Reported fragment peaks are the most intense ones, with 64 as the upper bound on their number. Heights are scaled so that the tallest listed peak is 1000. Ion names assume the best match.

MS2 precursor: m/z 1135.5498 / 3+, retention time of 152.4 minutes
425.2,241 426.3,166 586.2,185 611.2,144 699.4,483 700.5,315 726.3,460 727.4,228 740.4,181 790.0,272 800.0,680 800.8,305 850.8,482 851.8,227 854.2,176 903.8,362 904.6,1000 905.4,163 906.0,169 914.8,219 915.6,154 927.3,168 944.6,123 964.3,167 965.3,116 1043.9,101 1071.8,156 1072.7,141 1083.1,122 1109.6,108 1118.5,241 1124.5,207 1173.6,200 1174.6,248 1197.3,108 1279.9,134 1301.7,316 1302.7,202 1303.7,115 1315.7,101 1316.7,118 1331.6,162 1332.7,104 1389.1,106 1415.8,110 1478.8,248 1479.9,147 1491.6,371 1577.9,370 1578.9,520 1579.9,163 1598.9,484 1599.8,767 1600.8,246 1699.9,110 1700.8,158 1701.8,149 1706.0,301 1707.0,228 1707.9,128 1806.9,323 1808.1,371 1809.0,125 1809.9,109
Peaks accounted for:
- 425.2: y3 +SYR
- 611.2: y4 +W
- 726.3: y5 +D
- 1173.6: y9
- 1301.7: y10 +Q
- 1598.9: y13 +PSL
- 800.0: y13++
- 1699.9: y14 +T
- 850.8: y14++
- 914.8: y15++ +Q
- 964.3: y16++ +V
- 699.4: b4
- 1071.8: b7 +PFQ
- 1315.7: b9 +DE
- 1478.8: b10 +Y
- 1577.9: b11 +V
- 1706.0: b12 +Q
- 1806.9: b13 +T
- 903.8: b13++
- 1389.1: b22-H2O++
- 727.4: y5 isotope
- 1302.7: y10 isotope
- 1479.9: b10 isotope
- 1707.0: b12 isotope
- 1808.1: b13 isotope
Proposed peptide: [TMT6plex]-LQDLPFQDEYVQTPSLQC[Carbamidomethyl]SSIDWSYR (near certain, 99%)
Modified residues: a TMT 6/10/11-plex tag on the N-terminus and carbamidomethylation on C18 | Chemical formula: C149[13C]4H227N36[15N]O49S | Calculated monoisotopic mass: 3403.6234 Da | Precursor error: +1.2 ppm | Matched intensity: 46% | Bond coverage: 12 of 25 | From protein: UvrD-like helicase ATP-binding domain-containing protein (PAPYR_7829, A0ABQ8UC03) | Location: 49-74 | Species: Paratrimastix pyriformis

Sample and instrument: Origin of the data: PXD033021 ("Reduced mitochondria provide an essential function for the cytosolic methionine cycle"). Source organism: Paratrimastix pyriformis. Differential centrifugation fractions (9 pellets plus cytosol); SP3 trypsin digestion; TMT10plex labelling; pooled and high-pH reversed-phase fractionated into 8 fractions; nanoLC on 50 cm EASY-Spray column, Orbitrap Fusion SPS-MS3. The sample: material: cells; tmt channels: differential centrifugation subcellular fractions (LOPIT). Proteins were digested with trypsin. These are CID spectra acquired on Orbitrap Fusion. Expect fragment mass errors of up to 0.5 m/z.